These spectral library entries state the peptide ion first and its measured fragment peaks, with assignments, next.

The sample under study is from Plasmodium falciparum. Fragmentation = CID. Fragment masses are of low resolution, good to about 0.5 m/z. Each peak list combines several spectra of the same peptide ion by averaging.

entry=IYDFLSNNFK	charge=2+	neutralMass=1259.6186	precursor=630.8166
m/z	Intensität [%]	Zuordnung
249.18	19.4	a(2)
277.13	12.6	b(2)
294.24	3.4	y(2)
392.30	21.2	b(3)
393.27	3.3	b(3) M+1
401.33	5.3
408.29	8.8	y(3)
428.39	3.0
435.36	5.4	y(7)++
445.23	3.7
463.15	3.5
482.80	3.4
484.27	6.3
487.16	4.1
489.11	8.4
494.25	7.1
499.10	3.5
505.26	3.2	y(4)-NH3
511.33	13.9	a(4)
522.38	32.2	y(4)
523.49	4.8	y(4) M+1
539.22	13.9	b(4)
540.19	5.7	b(4) M+1
548.14	3.7
551.34	3.5
563.25	3.3
564.68	4.7
566.47	3.6
568.94	3.9
572.62	3.3
573.66	3.9
592.43	6.0
610.36	7.7
612.10	6.1
613.36	22.2
617.52	3.4
618.78	4.6
622.11	64.3	p-H2O++
622.89	10.9
652.29	31.6	b(5)
653.32	11.0	b(5) M+1
704.70	3.2
721.41	3.8	b(6)-H2O
722.36	46.6	y(6)
723.42	13.1	y(6) M+1
739.35	11.0	b(6)
740.44	4.1	b(6) M+1
745.13	2.9
756.76	3.4
770.10	3.0
774.94	4.4
783.19	4.0
832.33	3.3
836.32	4.4	b(7)-NH3
851.72	3.8
854.55	3.5
869.46	40.2	y(7)
870.42	8.1	y(7) M+1
966.77	3.4
967.48	5.1
968.56	4.4
984.45	100.0	y(8)
985.47	41.5	y(8) M+1
1114.42	3.3	b(9)
$$$$
Reliability: 99%

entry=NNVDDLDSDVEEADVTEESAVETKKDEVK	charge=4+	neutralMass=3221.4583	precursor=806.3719
m/z	Intensität [%]	Zuordnung
328.30	9.6	b(3)
671.44	11.1	b(6)
682.03	8.9	y(12)++
706.64	11.2
707.55	9.8
716.38	8.8
736.76	8.5
740.05	11.3
742.19	8.4
745.65	10.1
746.63	20.8	y(6) or y(13)++
748.07	9.0
748.76	8.1
749.78	11.6
751.23	8.6
755.25	11.2
756.39	10.9
757.31	31.6	b(14)-H2O++
758.32	14.5
759.81	8.8
761.73	16.4
762.77	9.0
767.62	17.7
768.59	24.1
770.56	8.7
773.77	51.5
774.76	26.2
776.30	8.7
838.32	10.9
846.43	17.5	y(15)++
847.14	12.2
847.97	10.9
851.52	10.7
872.25	12.4
874.11	13.7
880.17	10.5
883.73	8.2
889.68	10.4
902.72	8.9
903.93	34.3	y(16)++
904.72	43.7
905.54	9.7
927.90	14.3
928.73	8.4
932.12	10.2
939.76	57.2	y(17)++
940.59	11.9
966.28	73.1
988.59	19.1
989.47	12.5
992.82	9.3
995.48	9.9
999.26	57.2	y(27)+++
1000.06	19.8
1004.28	51.9	y(18)++
1005.19	22.1
1059.54	9.3
1060.36	9.6
1068.84	100.0	y(19)++
1069.69	32.3
1087.27	11.5	b(10)
1118.75	14.5
1176.19	8.7
1277.00	8.7	y(23)++
$$$$
Reliability: 99%

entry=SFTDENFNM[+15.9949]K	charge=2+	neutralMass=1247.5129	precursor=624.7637
m/z	Intensität [%]	Zuordnung
207.17	6.1	a(2)
221.10	6.8
235.13	3.4	b(2)
267.19	6.6
295.14	4.9
346.14	2.8
354.17	3.0
369.11	4.9
408.17	6.2	y(3)
410.20	5.1
451.30	2.9	b(4)
490.41	2.8
498.82	11.4	y(8)-H2O++
501.30	4.6
502.37	9.6
503.46	4.7
504.27	2.7
507.69	12.2	y(8)++
508.32	4.8
519.38	2.9
544.25	2.6
545.02	4.4
553.48	2.9
555.49	4.5
558.99	3.8
560.03	2.9
561.18	2.6
562.29	2.6	b(5)-H2O
563.12	3.9
565.47	2.5
568.55	3.0
580.11	8.8	b(5)
581.11	5.8
583.68	3.3
584.52	3.1
605.34	2.4
606.45	16.1
607.19	28.7
607.98	7.0
610.70	3.9
614.65	9.7
615.87	100.0	p-H2O++
616.87	2.9
635.94	11.0
652.71	7.4
655.89	9.5
663.62	6.3
669.32	11.5	y(5)
671.46	5.8
674.17	4.2
691.31	10.1
703.82	2.7
706.47	3.4
709.30	4.2
798.36	4.6	y(6)
823.36	3.1	b(7)-H2O
838.38	5.2
839.43	4.8
913.37	8.6	y(7)
953.48	13.7
954.50	5.8
955.48	3.2
1014.48	9.2	y(8)
1015.38	5.5	y(8) M+1
$$$$
Reliability: 99%